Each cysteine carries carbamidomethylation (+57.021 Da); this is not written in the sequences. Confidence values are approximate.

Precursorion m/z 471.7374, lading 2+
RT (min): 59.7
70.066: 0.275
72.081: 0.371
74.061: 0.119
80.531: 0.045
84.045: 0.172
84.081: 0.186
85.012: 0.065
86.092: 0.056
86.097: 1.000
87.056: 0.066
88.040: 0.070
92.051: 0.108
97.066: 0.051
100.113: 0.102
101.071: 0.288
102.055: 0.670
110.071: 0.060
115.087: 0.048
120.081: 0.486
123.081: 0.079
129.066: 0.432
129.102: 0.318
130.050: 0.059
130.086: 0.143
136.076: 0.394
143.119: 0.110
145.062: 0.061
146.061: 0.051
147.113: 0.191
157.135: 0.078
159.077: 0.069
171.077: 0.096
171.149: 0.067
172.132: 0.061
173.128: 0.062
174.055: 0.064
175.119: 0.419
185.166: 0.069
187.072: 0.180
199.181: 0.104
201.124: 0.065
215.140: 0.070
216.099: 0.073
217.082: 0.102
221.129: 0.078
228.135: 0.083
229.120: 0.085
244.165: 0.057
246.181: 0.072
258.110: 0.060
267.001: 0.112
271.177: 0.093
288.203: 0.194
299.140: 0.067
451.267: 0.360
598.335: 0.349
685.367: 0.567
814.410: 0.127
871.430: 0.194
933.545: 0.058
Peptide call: AGESFYLR (0.99)
Elemental formula: C43H63N11O13
Order not shown by the fragments: none
Annotation:
70.066: 0.275 (none)
72.081: 0.371 (none)
74.061: 0.119 (none)
80.531: 0.045 (none)
84.045: 0.172 (immonium E-H2O)
84.081: 0.186 (none)
85.012: 0.065 (none)
86.092: 0.056 (none)
86.097: 1.000 (immonium L/I)
87.056: 0.066 (none)
88.040: 0.070 (none)
92.051: 0.108 (none)
97.066: 0.051 (none)
100.113: 0.102 (none)
101.071: 0.288 (a2)
102.055: 0.670 (immonium E)
110.071: 0.060 (none)
115.087: 0.048 (none)
120.081: 0.486 (immonium F)
123.081: 0.079 (none)
129.066: 0.432 (b2)
129.102: 0.318 (none)
130.050: 0.059 (none)
130.086: 0.143 (none)
136.076: 0.394 (immonium Y)
143.119: 0.110 (none)
145.062: 0.061 (none)
146.061: 0.051 (none)
147.113: 0.191 (none)
157.135: 0.078 (none)
159.077: 0.069 (internal GE-CO)
171.077: 0.096 (none)
171.149: 0.067 (none)
172.132: 0.061 (none)
173.128: 0.062 (none)
174.055: 0.064 (none)
175.119: 0.419 (y1)
185.166: 0.069 (none)
187.072: 0.180 (internal GE)
199.181: 0.104 (none)
201.124: 0.065 (none)
215.140: 0.070 (none)
216.099: 0.073 (none)
217.082: 0.102 (internal ES)
221.129: 0.078 (none)
228.135: 0.083 (none)
229.120: 0.085 (none)
244.165: 0.057 (none)
246.181: 0.072 (none)
258.110: 0.060 (b3)
267.001: 0.112 (none)
271.177: 0.093 (y2-NH3)
288.203: 0.194 (y2)
299.140: 0.067 (none)
451.267: 0.360 (y3)
598.335: 0.349 (y4)
685.367: 0.567 (y5)
814.410: 0.127 (y6)
871.430: 0.194 (y7)
933.545: 0.058 (none)

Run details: Metaproteomics of free-living bacterioplankton (0.2–3 µm) during a North Sea spring phytoplankton bloom, sampled at 7 am and 9 pm on three consecutive days to resolve semi-diurnal changes, plus single morning samples six days before and four days after to capture longer-term changes. Each filter was analysed in replicate by gel fractionation LC-MS/MS. Recorded for this sample: organism: bacterioplankton community (unclassified bacteria); material: seawater, 0.2-3 µm filter fraction (free-living bacteria); setting: coastal North Sea, 1 m depth, spring phytoplankton bloom; time: sampling day 7; time of day: 9 pm (late); fraction: gel slice 20. Proteolysis was carried out with trypsin. Fragmentation: HCD; instrument: Q Exactive.